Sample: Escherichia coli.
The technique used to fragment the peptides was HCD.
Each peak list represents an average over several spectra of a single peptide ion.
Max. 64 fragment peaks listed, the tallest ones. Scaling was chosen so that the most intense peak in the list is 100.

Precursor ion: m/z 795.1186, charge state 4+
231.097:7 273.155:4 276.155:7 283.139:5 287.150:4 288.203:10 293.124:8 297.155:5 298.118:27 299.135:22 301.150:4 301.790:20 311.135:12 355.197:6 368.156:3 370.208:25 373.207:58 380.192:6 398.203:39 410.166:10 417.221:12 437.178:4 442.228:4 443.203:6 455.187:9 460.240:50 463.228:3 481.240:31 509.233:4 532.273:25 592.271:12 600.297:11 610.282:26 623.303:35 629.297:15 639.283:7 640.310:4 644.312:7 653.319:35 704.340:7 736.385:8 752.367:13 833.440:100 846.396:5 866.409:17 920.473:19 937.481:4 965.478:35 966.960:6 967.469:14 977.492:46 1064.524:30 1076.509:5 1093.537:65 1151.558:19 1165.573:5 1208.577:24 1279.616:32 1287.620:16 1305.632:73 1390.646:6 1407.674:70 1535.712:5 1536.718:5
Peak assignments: 276.16 is y2 +EK; 373.21 is y3 +P; 460.24 is y4 +S; 623.30 is y5 +Y; 736.39 is y6 +I; 833.44 is y7 +P; 417.22 is y7^2; 920.47 is y8 +S; 977.49 is y9 +G; 1064.52 is y10 +S; 1151.56 is y11 +S; 1208.58 is y12 +G; 1305.63 is y13 +P; 653.32 is y13^2; 1535.71 is y15 +TE; 966.96 is y20^2; 355.20 is y3-H2O; 442.23 is y4-H2O; 1287.62 is y13-H2O; 644.31 is y13-H2O^2; 866.41 is y18-NH3^2; 231.10 is internal TE; 299.14 is internal PSGG; 301.15 is internal SGGV; 398.20 is internal PSGGV; 443.20 is internal QWQ; 1536.72 is y15 isotope
Hits:
1) GTTH(ph)LNVQWQPSGGVTEPGSSGSPIYSPEK (prob. 99%)
Molecular formula: C135H206N37O50P | Monoisotopic mass: 3176.4452 Da | Share of listed intensity explained: 54% | Cleavages seen: 14 of 29 | Stretches of unproven order: G1-Q10, P11-V15, T16-E17, E29-K30